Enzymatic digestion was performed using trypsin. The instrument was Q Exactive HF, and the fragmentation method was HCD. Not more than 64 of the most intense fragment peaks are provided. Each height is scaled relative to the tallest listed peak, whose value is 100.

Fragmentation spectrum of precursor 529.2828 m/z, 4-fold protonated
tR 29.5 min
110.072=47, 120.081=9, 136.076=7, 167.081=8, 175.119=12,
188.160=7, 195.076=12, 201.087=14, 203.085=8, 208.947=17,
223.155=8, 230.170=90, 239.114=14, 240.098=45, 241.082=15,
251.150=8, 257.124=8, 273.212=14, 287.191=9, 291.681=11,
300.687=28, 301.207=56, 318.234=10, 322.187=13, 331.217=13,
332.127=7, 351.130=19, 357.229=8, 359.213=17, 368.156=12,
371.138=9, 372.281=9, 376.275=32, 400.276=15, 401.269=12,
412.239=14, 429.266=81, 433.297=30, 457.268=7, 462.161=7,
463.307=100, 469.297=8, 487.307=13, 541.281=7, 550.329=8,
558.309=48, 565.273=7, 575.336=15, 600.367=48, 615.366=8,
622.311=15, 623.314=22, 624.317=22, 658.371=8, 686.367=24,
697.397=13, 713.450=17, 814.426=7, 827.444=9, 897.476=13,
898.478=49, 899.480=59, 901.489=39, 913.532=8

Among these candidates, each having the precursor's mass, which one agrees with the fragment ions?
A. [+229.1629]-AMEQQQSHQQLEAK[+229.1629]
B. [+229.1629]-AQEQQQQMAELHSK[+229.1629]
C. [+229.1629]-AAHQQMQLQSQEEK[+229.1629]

Option: B; peptide: [+229.1629]-AQEQQQQMAELHSK[+229.1629]. Matched b and y ions: 2 for A, 13 for B and 2 for C.

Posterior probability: 99%
Annotated peaks:
- 110.072: imm(H)
- 201.087: int. AE
- 203.085: int. MA
- 223.155: y2-H2O^2+
- 230.170: cleaved tag
- 251.150: int. LH
- 257.124: int. QQ
- 273.212: a1
- 291.681: y3-H2O^2+
- 300.687: y3^2+
- 301.207: b1
- 332.127: int. MAE
- 357.229: y4^2+
- 376.275: y1
- 401.269: a2
- 412.239: b2-NH3
- 429.266: b2
- 457.268: y6^2+
- 463.307: y2
- 541.281: b3-NH3
- 558.309: b3
- 600.367: y3
- 658.371: a4
- 686.367: b4
- 713.450: y4
- 814.426: b5
- 913.532: y6